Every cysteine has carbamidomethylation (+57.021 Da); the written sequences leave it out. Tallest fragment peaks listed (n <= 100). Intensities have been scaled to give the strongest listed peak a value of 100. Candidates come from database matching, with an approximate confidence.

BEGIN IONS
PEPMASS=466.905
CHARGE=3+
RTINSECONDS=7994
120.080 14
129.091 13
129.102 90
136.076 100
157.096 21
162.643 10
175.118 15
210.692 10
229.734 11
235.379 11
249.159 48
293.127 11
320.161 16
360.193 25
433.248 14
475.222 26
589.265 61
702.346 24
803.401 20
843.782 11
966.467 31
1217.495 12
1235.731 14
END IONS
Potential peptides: {"(carb)-IYLYTLNDNAR": "probable, 85%"}
PTMs: carbamylation on the N-terminus; Chemical formula: C62H95N17O20; Theoretical neutral mass: 1397.6939 Da; Matched intensity: 73%; Cleavages seen: 9 of 10; Source protein: Fibronectin (FN1, P02751); Precursor neutral mass: 1397.693 Da; Order not fixed by the main ion series: N9-A10
Fragment ions:
| m/z | ion |
|---|---|
| 136.08 | immonium Y |
| 129.10 | a1 |
| 589.27 | y5 |
| 966.47 | y8 |
| 475.22 | y4 |
| 360.19 | y3 |
| 702.35 | y6 |
| 157.10 | b1 |
| 803.40 | y7 |
| 320.16 | b2 |
| 175.12 | y1 |
| 433.25 | b3 |

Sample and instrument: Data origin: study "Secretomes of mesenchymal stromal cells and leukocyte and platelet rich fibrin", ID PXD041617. The sample analysed here came from Homo sapiens. Sample conditions: material: L-PRF conditioned medium; extract: conditioned medium, 3 kDa ultrafiltration. The digesting enzyme was trypsin. The peptide ions were fragmented by HCD; the mass spectrometer was LTQ Orbitrap Elite.